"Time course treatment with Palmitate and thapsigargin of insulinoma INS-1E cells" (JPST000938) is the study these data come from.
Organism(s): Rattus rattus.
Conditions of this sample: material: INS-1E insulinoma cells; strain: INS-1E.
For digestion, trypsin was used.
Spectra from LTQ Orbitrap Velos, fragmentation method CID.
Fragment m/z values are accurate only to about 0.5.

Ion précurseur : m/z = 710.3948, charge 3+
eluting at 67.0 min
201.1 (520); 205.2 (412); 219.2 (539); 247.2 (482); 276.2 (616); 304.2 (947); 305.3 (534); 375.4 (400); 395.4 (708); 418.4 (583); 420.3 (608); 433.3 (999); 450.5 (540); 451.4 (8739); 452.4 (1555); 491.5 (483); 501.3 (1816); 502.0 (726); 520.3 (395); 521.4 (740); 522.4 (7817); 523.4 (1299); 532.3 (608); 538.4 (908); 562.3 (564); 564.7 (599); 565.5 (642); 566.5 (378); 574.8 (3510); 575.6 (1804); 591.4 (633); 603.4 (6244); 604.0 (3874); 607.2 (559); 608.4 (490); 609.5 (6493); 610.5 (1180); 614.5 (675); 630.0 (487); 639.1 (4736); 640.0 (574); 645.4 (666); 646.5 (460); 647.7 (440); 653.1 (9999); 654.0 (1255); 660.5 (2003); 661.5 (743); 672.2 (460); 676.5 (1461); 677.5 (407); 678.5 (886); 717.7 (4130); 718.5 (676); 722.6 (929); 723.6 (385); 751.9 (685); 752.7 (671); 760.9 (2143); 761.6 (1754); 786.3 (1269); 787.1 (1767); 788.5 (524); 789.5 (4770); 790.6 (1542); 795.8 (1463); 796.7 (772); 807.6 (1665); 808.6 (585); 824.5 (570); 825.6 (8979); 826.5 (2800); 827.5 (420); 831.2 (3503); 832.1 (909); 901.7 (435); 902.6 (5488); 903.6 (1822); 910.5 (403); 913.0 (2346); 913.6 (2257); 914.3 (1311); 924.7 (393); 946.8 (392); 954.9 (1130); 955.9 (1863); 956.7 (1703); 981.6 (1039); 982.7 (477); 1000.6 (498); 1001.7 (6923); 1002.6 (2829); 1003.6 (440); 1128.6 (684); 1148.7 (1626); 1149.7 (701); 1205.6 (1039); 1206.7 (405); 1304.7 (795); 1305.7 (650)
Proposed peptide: (+304.21)-DAANILVM(+15.99)GVESSAK(+304.21) - 0.99
Mods: an iTRAQ 8-plex tag on the N-terminus, oxidation on M8 and an iTRAQ 8-plex tag on K15
Calculated mass: 2128.1659 Da
Precursor mass error: -1.6 ppm
Bond coverage: 13 of 14
From protein: Required for meiotic nuclear division 1 homolog (Rmnd1, E9PU34)
Observed mass: 2128.163 Da
Order not fixed by the main ion series: none
Fragment matches: 451.4 = y1; 522.4 = y2; 609.5 = y3; 825.6 = y5; 924.7 = y6; 981.6 = y7; 1128.6 = y8; 614.5 = y9++; 420.3 = b1; 562.3 = b3; 676.5 = b4; 789.5 = b5; 902.6 = b6; 1001.7 = b7; 501.3 = b7++; 1148.7 = b8; 574.8 = b8++; 1205.6 = b9; 603.4 = b9++; 1304.7 = b10; 653.1 = b10++; 717.7 = b11++; 760.9 = b12++; 591.4 = y3-H2O; 678.5 = y4-H2O; 807.6 = y5-H2O; 795.8 = b13-H2O++; 831.2 = b14-H2O++; 452.4 = y1 isotope; 523.4 = y2 isotope; 610.5 = y3 isotope; 677.5 = b4 isotope; 790.6 = b5 isotope; 826.5 = y5 isotope; 903.6 = b6 isotope; 982.7 = y7 isotope; 1002.6 = b7 isotope; 1149.7 = b8 isotope; 1206.7 = b9 isotope; 1305.7 = b10 isotope